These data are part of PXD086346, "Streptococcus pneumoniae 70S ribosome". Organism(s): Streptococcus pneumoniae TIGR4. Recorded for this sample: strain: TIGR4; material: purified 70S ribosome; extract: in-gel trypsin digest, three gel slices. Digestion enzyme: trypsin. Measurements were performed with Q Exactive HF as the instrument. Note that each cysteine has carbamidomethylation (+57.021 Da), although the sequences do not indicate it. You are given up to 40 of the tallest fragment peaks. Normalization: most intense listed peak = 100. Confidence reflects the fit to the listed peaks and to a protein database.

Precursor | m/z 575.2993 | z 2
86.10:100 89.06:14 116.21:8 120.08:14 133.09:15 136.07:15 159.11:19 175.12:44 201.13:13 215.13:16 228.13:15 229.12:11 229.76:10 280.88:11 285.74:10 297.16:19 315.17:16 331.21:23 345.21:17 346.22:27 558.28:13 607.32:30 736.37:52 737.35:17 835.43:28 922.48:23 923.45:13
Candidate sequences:
#1 GGLSVEFEGVR (very strong, 99%)
Modified residues: none | Chemical formula: C50H80N14O17 | Precursor error: +1.3 ppm | Taxon: Streptococcus pneumoniae | Residues whose order the peaks leave open: G1-L3, F7-E8, G9-V10
Fragment assignments:
* 86.10 = imm(L/I)
* 120.08 = imm(F)
* 175.12 = y1
* 201.13 = internal LS
* 228.13 = b3
* 229.12 = internal VE
* 297.16 = b4-H2O
* 331.21 = y3
* 607.32 = y5
* 736.37 = y6
* 835.43 = y7
* 922.48 = y8